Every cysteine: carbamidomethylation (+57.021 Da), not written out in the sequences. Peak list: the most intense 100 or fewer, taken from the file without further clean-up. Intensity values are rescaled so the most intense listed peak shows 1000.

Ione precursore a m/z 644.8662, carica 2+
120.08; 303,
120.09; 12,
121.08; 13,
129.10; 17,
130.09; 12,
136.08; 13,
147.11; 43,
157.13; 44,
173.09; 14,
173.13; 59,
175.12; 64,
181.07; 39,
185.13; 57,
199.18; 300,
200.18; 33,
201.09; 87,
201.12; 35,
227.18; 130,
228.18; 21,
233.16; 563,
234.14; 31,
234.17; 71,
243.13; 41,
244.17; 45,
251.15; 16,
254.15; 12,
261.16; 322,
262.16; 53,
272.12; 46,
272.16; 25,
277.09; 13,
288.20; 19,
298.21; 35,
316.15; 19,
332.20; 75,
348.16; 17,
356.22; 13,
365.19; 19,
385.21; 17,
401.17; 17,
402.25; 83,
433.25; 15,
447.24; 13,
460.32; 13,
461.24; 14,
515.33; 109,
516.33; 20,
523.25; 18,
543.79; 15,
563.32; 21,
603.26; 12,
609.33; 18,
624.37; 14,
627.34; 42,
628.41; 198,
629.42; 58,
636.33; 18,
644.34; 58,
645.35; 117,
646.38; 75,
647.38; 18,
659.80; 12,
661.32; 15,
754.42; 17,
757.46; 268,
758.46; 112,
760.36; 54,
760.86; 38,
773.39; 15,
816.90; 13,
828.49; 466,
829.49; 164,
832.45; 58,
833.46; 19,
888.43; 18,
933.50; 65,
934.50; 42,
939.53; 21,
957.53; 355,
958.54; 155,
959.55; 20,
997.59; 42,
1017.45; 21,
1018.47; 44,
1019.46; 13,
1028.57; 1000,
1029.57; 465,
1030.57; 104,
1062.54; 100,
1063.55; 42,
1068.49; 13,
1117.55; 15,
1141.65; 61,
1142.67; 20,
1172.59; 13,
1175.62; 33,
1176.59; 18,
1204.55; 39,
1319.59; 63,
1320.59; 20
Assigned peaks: 175.12 = y1, 288.20 = y2, 402.25 = y3, 515.33 = y4, 628.41 = y5, 757.46 = y6, 828.49 = y7, 957.53 = y8, 1028.57 = y9, 1141.65 = y10, 261.16 = b2, 332.20 = b3, 461.24 = b4, 661.32 = b6, 939.53 = y8-H2O, 233.16 = a2, 433.25 = a4, 157.13 = internal-LA-CO, 173.09 = internal-AE-CO, 185.13 = internal-LA, 199.18 = internal-LL-CO, 201.09 = internal-AE, 227.18 = internal-LL, 243.13 = internal-EL, 272.12 = internal-AEA, 356.22 = internal-ELL, 401.17 = internal-AEAE, 120.08 = imm(F), 121.08 = imm(F) iso1, 200.18 = internal-LL-CO iso1, 228.18 = internal-LL iso1, 234.17 = a2 iso1, 262.16 = b2 iso1, 516.33 = y4 iso1, 629.42 = y5 iso1, 758.46 = y6 iso1, 829.49 = y7 iso1, 958.54 = y8 iso1, 959.55 = y8 iso2, 1029.57 = y9 iso1, 1030.57 = y9 iso2, 1142.67 = y10 iso1
Leading candidate: FLAEAELLNLR - 99%
PTMs: none
Precursor error: -0.7 ppm
Share of listed intensity explained: 77%
Protein: Transketolase (TKT, P29401)
Precursor neutral mass: 1287.718 Da
Order not fixed by the main ion series: none

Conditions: The origin of the sample is Homo sapiens. Recorded for this sample: run type: fraction series; strain: HEK293; material: cells; fraction: 09. Tandem mass spectra were obtained by HCD.